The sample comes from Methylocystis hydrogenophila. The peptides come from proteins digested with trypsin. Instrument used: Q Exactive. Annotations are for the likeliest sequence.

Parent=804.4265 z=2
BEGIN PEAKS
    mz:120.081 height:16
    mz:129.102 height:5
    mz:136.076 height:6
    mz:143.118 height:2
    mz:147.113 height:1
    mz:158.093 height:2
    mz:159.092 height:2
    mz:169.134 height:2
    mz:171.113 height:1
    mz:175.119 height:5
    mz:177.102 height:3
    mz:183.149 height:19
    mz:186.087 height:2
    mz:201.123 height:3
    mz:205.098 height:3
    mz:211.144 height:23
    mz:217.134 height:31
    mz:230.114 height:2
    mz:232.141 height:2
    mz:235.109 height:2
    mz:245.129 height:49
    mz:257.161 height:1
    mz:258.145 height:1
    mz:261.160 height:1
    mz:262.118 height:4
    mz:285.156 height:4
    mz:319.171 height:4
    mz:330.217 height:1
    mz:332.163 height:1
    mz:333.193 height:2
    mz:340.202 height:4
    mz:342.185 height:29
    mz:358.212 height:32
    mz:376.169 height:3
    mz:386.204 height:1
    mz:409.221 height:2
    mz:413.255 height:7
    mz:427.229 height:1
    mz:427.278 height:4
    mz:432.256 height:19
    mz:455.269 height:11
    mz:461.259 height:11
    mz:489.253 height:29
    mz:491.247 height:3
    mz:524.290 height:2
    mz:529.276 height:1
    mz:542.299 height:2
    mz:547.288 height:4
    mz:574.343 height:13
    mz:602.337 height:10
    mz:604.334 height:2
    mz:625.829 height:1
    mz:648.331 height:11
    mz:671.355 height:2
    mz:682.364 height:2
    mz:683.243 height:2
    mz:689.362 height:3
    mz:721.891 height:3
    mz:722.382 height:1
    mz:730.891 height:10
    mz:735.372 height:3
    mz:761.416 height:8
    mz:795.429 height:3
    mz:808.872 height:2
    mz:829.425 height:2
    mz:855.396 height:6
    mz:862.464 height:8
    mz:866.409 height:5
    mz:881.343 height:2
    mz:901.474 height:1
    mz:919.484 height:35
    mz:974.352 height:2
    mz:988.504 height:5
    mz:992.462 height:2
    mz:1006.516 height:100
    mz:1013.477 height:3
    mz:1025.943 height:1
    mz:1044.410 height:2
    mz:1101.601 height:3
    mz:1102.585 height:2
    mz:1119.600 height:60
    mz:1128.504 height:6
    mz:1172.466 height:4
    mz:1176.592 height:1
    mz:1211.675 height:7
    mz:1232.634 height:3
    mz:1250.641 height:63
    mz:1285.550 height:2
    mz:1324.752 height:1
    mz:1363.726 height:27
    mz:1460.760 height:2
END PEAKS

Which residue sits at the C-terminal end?
The residue is arginine (R).

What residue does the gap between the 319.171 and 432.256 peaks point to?
The gap amounts to 113.085; the matching residue is leucine or isoleucine (L/I) at residue mass 113.084.

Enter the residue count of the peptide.
Peptide length = 15 residues.

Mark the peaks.
120.08	immonium F
158.09	y1-NH3
175.12	y1
183.15	internal PI-CO
201.12	internal IS
211.14	internal PI
217.13	a2
232.14	y2
245.13	b2
258.15	internal ISG
319.17	y3
330.22	a3
332.16	internal MIS
340.20	b3-H2O
342.19	internal PIM
358.21	b3
432.26	y4
455.27	internal PIMI
461.26	a4
489.25	b4
529.28	y5-H2O
542.30	internal PIMIS
547.29	y5
574.34	a5
602.34	b5
625.83	y12++
648.33	y6
671.36	b6-H2O
682.36	y13++
689.36	b6
721.89	y14-H2O++
722.38	y14-NH3++
730.89	y14++
761.42	y7
795.43	precursor-H2O++
829.43	b8-H2O
862.46	y8
901.47	y9-H2O
919.48	y9
988.50	y10-H2O
1006.52	y10
1101.60	y11-H2O
1102.59	y11-NH3
1119.60	y11
1176.59	b11
1232.63	y12-H2O
1250.64	y12
1363.73	y13

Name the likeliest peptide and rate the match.
FPIMISGTITDLSGR (99%)
Probably co-isolated: TPHDEWDYAGINFMMLSEQK (3+), giving y1 147.11, y4 491.25, y5 604.33, y6 735.37, y7 866.41, b7 881.34, y8 1013.48, b8 1044.41, b10 1172.47, b11 1285.55